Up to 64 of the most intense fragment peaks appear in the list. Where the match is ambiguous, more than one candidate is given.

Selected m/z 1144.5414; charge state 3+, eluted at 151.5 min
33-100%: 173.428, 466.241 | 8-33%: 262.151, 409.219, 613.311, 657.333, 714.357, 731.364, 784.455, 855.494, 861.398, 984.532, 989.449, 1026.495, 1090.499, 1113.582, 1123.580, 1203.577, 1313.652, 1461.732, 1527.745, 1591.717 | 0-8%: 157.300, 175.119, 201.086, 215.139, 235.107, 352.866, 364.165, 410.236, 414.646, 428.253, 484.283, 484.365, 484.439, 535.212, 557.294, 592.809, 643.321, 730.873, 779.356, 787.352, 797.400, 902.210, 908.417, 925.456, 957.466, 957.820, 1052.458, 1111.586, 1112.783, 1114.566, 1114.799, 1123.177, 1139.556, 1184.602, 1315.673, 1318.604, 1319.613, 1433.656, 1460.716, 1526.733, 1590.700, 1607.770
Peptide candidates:
- AALTADKIAEEAEFFSFGTNDLTQM[Oxidation]TFGFSR | near certain, 99%
Modified residues: oxidation on M25; Monoisotopic mass: 3430.6027 Da; Mass error: -0.1 ppm; Explained intensity: 57%; Observed mass: 3430.602 Da
Peak annotations:
y1	175.119
int(AE)	201.086
int(LT)	215.139
int(FS)	235.107
y2	262.151
y3	409.219
b5-H2O	410.236
b5	428.253
y4	466.241
b11++	557.294
b12++	592.809
y5	613.311
b13++	657.333
y6	714.357
b14++	730.873
b8	784.455
y14-NH3++	787.352
b9	855.494
y7	861.398
y8-CH4SO	925.456
b10	984.532
y8	989.449
y9-CH4SO	1026.495
y9	1090.499
b11	1113.582
b12	1184.602
y10	1203.577
b13	1313.652
y11	1318.604
y11 isotope	1319.613
b14	1460.716
y14	1590.700
y14 isotope	1591.717
b15	1607.770

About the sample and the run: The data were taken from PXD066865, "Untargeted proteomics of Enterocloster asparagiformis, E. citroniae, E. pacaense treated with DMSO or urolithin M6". Sample details: material: cell lysate; treatment: vehicle (DMSO); time: 4 h. Protease for the digest: trypsin. Instrument of acquisition: Orbitrap Fusion.